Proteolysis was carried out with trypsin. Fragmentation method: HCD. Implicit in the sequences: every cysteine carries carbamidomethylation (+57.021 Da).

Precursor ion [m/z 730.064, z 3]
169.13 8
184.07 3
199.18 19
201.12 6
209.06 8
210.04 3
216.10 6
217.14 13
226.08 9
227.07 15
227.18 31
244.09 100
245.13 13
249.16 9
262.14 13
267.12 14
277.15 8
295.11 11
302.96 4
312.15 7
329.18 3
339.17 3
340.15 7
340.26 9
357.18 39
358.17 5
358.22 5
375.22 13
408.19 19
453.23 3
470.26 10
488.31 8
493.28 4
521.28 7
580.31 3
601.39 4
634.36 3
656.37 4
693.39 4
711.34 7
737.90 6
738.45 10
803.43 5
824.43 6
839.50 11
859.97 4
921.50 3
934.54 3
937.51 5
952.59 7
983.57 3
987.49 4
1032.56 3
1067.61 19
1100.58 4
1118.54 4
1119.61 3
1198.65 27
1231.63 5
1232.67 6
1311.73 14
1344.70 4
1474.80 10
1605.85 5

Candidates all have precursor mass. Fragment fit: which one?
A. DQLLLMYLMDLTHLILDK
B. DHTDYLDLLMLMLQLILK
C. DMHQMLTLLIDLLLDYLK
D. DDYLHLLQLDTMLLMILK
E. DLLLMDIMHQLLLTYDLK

DQLLLMYLMDLTHLILDK, candidate A. Tally of matched b and y ions: 18 for A, 0 for B, 0 for C, 0 for D and 1 for E.

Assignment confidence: confident, 99%
Interpreted peaks:
199.18	internal LL-CO
216.10	a2
217.14	internal LM-CO
226.08	b2-H2O
227.07	b2-NH3
227.18	internal LL
244.09	b2
245.13	internal LM
249.16	internal YL-CO
262.14	y2
267.12	internal MY-CO
277.15	internal YL
295.11	internal MY
329.18	a3
339.17	b3-H2O
340.15	b3-NH3
340.26	internal LLL
357.18	b3
375.22	y3
408.19	internal LMY
453.23	b4-NH3
470.26	b4
488.31	y4
521.28	internal LLMY
601.39	y5
656.37	y11 2+
737.90	y12 2+
738.45	y6
803.43	y13 2+
839.50	y7
859.97	y14 2+
1067.61	y9
1198.65	y10
1311.73	y11
1474.80	y12
1605.85	y13